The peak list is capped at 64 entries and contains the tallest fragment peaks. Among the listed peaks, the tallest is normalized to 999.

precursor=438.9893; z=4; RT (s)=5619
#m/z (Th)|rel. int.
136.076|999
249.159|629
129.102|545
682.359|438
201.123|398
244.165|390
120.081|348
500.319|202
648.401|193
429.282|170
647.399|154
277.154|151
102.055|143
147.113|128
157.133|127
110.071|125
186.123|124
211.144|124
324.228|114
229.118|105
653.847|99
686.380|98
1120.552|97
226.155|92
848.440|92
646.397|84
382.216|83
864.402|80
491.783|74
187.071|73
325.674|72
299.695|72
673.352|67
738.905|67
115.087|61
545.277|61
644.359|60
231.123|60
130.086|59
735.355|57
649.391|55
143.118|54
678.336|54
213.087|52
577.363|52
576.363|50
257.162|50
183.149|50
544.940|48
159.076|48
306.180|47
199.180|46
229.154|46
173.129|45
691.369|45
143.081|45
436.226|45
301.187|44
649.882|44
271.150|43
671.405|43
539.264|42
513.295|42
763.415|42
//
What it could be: {"LYLGPRYGFGEAGKPK": "secure"}
Theoretical neutral mass: 1751.9359 Da; Mass error: -4.4 ppm; Matched intensity: 61%; Protein: Peptidyl-prolyl cis-trans isomerase FKBP5 (FKBP5, Q13451); Location: 217-232; Order not shown by the fragments: L1-Y2, P5-F9, G10-E11, G13-K14
What each peak is: Imm-E = 102.055, Imm-F = 120.081, y1-H2O = 129.102, y1-NH3 = 130.086, Imm-Y = 136.076, y1 = 147.113, internal GE-CO = 159.076, internal GK = 186.123, internal GE = 187.071, y2-H2O = 226.155, y2 = 244.165, a2 = 249.159, internal AGK = 257.162, b2 = 277.154, y6-H2O^2 = 306.180, y4 = 429.282, y5 = 500.319, y12^2 = 653.847, y13-H2O^2 = 673.352, internal PRYGFG = 678.336, y13^2 = 682.359, y7 = 686.380, y14^2 = 738.905

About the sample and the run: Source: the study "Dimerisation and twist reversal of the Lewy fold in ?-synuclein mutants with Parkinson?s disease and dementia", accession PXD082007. Origin (species): Homo sapiens. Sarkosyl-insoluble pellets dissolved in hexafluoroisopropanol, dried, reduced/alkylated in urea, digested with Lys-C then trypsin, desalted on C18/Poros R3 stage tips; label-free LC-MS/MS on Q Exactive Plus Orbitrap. Enzyme: trypsin. Fragmentation type: HCD.